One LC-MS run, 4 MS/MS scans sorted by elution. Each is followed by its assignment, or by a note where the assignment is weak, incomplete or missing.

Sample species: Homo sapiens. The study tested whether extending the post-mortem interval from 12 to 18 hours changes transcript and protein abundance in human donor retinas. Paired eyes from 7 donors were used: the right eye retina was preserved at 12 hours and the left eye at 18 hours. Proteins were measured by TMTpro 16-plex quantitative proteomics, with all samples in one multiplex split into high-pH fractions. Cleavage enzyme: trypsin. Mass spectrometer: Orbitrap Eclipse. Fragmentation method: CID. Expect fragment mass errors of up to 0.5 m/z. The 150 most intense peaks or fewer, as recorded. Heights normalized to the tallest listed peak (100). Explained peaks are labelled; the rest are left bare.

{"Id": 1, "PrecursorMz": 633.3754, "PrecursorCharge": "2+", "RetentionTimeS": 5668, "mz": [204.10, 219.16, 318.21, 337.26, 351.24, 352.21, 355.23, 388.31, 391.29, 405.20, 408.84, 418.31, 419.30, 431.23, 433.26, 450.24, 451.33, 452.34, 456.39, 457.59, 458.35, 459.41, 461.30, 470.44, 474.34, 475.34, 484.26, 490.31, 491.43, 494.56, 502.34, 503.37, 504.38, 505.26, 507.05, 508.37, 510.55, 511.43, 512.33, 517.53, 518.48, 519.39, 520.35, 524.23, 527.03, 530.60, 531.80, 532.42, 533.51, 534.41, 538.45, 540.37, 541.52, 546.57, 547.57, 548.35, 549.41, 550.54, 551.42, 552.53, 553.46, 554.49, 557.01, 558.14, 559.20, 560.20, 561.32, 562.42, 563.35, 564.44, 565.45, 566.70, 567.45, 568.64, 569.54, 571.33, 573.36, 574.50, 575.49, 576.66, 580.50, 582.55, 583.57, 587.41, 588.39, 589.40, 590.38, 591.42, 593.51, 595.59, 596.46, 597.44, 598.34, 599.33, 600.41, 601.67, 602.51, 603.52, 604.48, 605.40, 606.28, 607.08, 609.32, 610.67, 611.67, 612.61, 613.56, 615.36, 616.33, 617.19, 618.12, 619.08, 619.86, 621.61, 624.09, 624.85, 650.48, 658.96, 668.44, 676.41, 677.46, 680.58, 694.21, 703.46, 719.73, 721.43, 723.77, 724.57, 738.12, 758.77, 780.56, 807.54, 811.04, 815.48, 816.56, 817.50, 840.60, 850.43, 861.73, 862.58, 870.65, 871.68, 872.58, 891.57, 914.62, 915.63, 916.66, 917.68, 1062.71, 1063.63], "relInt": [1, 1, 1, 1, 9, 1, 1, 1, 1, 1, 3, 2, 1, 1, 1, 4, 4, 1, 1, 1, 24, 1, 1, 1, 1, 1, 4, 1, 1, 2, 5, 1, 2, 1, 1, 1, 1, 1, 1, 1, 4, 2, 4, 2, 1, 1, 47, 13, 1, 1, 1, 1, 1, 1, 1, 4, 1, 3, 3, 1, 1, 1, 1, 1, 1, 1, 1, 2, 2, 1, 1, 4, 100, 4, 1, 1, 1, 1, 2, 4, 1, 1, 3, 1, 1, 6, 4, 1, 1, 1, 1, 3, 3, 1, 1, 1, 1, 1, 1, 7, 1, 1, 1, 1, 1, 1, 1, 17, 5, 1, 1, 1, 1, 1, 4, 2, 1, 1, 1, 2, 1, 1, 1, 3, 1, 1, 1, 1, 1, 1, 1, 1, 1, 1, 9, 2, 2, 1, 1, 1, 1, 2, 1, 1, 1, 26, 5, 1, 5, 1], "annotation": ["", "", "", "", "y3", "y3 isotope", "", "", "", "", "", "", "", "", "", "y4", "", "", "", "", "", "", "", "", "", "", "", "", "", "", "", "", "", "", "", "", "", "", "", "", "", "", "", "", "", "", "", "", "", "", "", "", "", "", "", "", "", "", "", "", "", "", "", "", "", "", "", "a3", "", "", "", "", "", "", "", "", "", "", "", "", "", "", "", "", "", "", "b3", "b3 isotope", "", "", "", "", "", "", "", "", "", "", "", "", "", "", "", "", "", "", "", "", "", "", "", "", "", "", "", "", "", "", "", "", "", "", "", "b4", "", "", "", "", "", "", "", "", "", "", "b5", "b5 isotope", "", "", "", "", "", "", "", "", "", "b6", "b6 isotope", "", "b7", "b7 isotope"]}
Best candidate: [TMTpro]-DAVLLVFAN - medium, 80%

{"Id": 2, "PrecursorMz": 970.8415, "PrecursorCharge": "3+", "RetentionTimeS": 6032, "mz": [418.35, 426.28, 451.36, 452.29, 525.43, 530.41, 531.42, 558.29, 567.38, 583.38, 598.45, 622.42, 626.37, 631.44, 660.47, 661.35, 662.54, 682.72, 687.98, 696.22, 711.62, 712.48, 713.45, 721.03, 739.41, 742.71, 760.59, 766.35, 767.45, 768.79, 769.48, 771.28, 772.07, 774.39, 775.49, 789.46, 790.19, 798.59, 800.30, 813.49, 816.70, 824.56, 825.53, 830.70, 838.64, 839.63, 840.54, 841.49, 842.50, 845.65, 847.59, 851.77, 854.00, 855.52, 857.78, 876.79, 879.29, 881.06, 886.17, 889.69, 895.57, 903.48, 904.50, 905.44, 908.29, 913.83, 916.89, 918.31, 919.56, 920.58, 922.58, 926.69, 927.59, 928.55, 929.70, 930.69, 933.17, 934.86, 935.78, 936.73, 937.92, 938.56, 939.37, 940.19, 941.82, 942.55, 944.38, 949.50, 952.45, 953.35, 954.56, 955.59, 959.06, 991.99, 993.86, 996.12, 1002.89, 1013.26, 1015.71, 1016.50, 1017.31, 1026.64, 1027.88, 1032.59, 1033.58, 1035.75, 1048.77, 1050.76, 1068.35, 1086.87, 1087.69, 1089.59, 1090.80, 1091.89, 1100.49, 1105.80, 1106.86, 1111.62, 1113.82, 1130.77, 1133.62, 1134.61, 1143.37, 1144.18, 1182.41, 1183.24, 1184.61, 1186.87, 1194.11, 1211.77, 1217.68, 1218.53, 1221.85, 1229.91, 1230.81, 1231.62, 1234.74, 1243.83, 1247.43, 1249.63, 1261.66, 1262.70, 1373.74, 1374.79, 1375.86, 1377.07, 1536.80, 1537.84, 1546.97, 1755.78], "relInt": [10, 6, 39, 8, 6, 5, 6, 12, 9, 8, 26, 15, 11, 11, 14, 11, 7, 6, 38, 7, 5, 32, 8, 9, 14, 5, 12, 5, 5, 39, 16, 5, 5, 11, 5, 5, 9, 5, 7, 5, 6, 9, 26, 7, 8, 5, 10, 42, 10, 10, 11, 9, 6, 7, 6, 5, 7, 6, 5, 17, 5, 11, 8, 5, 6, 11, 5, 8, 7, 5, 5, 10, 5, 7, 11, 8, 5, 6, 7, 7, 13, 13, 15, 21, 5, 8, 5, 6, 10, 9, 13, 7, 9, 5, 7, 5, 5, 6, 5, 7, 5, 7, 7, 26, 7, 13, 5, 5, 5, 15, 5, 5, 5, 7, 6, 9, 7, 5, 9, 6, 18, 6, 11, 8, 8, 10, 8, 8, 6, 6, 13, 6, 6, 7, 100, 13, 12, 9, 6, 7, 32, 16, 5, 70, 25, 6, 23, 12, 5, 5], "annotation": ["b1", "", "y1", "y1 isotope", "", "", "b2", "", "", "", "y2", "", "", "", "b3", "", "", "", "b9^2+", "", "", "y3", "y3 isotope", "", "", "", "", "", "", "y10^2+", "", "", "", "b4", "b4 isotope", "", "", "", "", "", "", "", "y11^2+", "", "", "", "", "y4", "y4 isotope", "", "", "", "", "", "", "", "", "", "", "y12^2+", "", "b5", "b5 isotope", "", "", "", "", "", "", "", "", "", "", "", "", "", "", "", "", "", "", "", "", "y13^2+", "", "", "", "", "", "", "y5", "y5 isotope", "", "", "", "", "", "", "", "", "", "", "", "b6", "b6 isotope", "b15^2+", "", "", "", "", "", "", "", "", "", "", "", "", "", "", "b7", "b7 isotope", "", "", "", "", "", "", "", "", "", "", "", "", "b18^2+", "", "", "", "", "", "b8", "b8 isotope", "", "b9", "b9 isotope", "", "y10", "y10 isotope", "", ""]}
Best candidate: [TMTpro]-LLENEETQINGFC[Trioxidation]IIENFK[TMTpro] - fairly high, 85%

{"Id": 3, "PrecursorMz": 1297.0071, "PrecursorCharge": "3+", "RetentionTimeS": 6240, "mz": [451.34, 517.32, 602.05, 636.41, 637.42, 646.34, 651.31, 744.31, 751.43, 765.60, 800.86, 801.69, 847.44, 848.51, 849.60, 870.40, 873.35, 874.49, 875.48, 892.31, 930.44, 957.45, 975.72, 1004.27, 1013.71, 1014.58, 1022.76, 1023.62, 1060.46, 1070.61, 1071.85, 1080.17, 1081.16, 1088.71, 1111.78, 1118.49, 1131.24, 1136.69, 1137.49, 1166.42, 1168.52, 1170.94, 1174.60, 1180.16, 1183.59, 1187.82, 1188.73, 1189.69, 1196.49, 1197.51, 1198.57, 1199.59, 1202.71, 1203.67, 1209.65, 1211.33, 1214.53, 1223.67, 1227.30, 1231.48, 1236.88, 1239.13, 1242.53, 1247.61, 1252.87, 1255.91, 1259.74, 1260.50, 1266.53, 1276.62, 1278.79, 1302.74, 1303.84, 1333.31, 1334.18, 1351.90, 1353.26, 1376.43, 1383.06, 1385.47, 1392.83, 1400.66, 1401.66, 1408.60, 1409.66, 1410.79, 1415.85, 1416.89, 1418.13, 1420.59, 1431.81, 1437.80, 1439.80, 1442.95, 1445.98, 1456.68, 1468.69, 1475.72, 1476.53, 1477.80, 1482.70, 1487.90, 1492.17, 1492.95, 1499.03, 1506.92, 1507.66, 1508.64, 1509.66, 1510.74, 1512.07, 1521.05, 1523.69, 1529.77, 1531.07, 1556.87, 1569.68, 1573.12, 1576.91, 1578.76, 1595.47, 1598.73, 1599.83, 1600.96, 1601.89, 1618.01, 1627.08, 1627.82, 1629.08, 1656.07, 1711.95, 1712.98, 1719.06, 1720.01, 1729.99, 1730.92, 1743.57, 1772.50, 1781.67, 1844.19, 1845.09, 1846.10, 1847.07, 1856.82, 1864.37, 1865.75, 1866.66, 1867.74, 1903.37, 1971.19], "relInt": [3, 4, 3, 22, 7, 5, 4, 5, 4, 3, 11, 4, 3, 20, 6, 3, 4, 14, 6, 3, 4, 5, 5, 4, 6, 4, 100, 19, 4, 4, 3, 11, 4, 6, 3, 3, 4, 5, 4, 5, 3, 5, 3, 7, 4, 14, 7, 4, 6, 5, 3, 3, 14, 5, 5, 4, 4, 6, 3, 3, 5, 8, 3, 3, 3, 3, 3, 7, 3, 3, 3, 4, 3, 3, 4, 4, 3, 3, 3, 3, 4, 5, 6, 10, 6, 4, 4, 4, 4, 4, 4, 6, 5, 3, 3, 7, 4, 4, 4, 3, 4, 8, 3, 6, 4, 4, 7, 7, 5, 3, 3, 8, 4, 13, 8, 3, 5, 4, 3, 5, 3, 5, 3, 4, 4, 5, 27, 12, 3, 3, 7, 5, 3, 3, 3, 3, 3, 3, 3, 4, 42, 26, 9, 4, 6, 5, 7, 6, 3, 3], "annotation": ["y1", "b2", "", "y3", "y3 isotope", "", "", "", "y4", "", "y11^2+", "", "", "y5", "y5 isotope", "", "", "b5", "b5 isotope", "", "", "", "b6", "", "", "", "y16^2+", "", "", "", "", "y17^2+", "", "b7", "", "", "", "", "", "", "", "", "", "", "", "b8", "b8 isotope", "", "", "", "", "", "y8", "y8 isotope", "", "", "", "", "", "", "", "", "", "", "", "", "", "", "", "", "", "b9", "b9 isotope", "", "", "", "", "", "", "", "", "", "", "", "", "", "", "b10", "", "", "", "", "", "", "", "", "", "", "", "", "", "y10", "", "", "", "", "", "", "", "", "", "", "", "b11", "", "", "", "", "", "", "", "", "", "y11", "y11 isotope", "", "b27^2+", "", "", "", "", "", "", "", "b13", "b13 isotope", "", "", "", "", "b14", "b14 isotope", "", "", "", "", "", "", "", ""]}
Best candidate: [TMTpro]-VLELDTLVDNLSIDPSSGDIWVGC[Carbamidomethyl]HPN[Deamidated]GQK[TMTpro] picked at isotope +1 - fairly high, 90%

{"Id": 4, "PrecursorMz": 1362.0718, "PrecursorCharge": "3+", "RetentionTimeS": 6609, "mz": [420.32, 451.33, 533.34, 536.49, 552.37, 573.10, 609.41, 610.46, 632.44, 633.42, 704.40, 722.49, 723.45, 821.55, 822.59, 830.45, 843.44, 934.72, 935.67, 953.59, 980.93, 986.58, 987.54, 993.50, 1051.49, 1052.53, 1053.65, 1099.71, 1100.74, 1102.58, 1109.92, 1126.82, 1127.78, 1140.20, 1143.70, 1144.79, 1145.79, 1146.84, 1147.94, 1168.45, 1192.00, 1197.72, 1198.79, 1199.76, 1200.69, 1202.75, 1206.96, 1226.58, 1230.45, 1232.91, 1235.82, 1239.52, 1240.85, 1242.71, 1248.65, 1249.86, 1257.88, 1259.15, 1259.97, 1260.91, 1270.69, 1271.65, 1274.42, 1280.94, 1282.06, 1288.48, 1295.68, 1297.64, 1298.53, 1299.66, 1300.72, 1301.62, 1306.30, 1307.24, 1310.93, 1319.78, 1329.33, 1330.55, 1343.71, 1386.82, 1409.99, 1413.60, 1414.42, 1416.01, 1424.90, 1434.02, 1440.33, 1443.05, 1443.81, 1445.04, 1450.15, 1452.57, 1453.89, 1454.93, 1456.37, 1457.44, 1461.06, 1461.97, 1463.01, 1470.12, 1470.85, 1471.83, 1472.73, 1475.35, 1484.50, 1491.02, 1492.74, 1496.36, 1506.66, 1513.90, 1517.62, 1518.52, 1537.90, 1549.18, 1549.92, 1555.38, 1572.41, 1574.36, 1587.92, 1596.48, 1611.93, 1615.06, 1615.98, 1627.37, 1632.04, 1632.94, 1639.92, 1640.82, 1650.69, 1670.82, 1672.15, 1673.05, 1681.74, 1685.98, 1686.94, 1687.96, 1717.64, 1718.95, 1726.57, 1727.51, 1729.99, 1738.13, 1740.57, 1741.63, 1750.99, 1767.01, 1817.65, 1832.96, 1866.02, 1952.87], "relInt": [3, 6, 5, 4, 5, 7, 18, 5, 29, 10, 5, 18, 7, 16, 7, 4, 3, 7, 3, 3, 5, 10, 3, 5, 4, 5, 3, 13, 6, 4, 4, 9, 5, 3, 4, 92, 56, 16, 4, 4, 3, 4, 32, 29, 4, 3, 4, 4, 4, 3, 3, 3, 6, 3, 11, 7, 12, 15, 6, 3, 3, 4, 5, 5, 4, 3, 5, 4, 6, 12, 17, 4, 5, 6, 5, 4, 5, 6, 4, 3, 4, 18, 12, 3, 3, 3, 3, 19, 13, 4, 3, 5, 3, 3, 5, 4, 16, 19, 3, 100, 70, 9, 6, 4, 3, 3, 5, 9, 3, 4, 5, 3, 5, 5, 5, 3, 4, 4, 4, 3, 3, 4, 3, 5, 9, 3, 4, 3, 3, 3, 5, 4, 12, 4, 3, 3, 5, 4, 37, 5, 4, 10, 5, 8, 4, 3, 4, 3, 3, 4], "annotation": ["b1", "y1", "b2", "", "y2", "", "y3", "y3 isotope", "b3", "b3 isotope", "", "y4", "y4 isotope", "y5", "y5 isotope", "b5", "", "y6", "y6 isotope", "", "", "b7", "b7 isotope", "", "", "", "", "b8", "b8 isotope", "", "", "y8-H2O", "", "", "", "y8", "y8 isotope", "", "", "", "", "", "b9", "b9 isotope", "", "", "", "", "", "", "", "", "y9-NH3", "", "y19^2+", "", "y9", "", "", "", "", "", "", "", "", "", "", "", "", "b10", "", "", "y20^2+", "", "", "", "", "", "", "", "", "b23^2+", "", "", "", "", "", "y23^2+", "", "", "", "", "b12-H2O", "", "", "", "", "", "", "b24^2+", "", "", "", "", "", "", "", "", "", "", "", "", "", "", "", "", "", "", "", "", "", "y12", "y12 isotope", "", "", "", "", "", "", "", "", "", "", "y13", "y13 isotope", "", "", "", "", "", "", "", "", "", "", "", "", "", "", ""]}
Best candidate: [TMTpro]-DLVPTGVLVTN[Deamidated]GDYDQEQFADNQIPLLVIGTK[TMTpro] picked at isotope +2 - fairly high, 90%